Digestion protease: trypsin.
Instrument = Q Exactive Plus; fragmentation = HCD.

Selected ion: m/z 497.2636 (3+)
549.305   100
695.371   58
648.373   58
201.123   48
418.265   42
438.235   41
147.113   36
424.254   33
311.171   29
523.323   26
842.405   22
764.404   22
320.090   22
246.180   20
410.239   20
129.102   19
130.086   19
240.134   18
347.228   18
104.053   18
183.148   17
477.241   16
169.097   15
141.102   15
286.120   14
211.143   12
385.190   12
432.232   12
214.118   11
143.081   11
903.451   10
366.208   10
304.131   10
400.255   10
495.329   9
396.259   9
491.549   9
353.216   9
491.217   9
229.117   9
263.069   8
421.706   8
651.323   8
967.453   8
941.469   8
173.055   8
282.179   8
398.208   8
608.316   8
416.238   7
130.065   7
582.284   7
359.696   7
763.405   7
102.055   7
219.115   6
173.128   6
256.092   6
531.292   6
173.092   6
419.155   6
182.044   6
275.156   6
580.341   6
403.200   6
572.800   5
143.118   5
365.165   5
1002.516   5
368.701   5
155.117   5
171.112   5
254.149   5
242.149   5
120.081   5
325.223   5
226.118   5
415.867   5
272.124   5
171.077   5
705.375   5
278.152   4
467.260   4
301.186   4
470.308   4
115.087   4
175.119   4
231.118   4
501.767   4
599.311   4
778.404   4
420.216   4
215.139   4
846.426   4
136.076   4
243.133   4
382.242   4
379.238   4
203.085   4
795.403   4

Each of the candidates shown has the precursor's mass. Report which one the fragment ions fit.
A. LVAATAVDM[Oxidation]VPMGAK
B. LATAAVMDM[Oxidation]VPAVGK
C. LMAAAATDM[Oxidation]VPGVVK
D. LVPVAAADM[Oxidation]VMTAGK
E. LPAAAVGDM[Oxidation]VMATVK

E, which is LPAAAVGDM[Oxidation]VMATVK.

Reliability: very strong, 99%
Peak labels:
| m/z | ion |
|---|---|
| 104.053 | imm. M |
| 115.087 | int AA-CO |
| 129.102 | y1-H2O |
| 130.086 | y1-NH3 |
| 141.102 | int PA-CO |
| 143.081 | int AA |
| 143.118 | int AV-CO |
| 147.113 | y1 |
| 169.097 | int PA |
| 171.112 | int AV |
| 173.055 | int GD |
| 173.092 | int AT |
| 183.148 | a2 |
| 201.123 | y4-NH3^2+ |
| 203.085 | int MA |
| 211.143 | b2 |
| 214.118 | int AAA |
| 240.134 | int PAA |
| 242.149 | int AAV |
| 246.180 | y2 |
| 263.069 | int DM[Oxidation] |
| 272.124 | int VGD |
| 275.156 | y5^2+ |
| 282.179 | b3 |
| 286.120 | int MAT-H2O |
| 304.131 | int MAT |
| 311.171 | int PAAA |
| 320.090 | int GDM[Oxidation] |
| 325.223 | a4 |
| 347.228 | y3 |
| 353.216 | b4 |
| 366.208 | y7-CH4SO^2+ |
| 396.259 | a5 |
| 398.208 | y7^2+ |
| 400.255 | y4-H2O |
| 403.200 | int VMAT |
| 410.239 | int PAAAV |
| 418.265 | y4 |
| 419.155 | int VGDM[Oxidation] |
| 424.254 | b5 |
| 467.260 | int PAAAVG |
| 495.329 | a6 |
| 523.323 | b6 |
| 531.292 | y5-H2O |
| 549.305 | y5 |
| 580.341 | b7 |
| 648.373 | y6 |
| 695.371 | b8 |
| 778.404 | b9-CH4SO |
| 795.403 | y7 |
| 842.405 | b9 |
| 941.469 | b10 |
| 967.453 | y9 |